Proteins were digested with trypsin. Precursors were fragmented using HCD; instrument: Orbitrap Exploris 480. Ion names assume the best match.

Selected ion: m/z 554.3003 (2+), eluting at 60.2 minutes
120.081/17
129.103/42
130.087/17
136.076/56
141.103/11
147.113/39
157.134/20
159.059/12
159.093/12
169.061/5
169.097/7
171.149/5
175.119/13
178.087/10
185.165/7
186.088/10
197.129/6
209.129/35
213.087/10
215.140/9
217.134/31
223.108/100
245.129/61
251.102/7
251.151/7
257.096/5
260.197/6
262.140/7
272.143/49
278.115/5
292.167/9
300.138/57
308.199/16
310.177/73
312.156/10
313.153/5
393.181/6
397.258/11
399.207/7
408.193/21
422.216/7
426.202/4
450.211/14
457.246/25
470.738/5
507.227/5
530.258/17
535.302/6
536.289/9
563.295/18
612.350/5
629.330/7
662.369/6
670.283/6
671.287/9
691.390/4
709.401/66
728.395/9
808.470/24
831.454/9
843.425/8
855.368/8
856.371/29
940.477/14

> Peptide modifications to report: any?
Yes, modified as follows: an acetaldehyde adduct on the N-terminus and carbamidomethylation on C2.

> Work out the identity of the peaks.
mz,ion
147.113,y1
260.197,y2
397.258,y3
612.350,y5
709.401,y6
808.470,y7
300.138,b2
399.207,b3
129.103,y1-H2O
130.087,y1-NH3
691.390,y6-H2O
272.143,a2
313.153,internal PSQ
450.211,internal PSQH
563.295,internal PSQHL

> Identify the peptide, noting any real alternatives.
(+26)-IC(cam)VPSQHLK
P(correct): 0.90
Alternatives: none

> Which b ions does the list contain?
b2 and b3.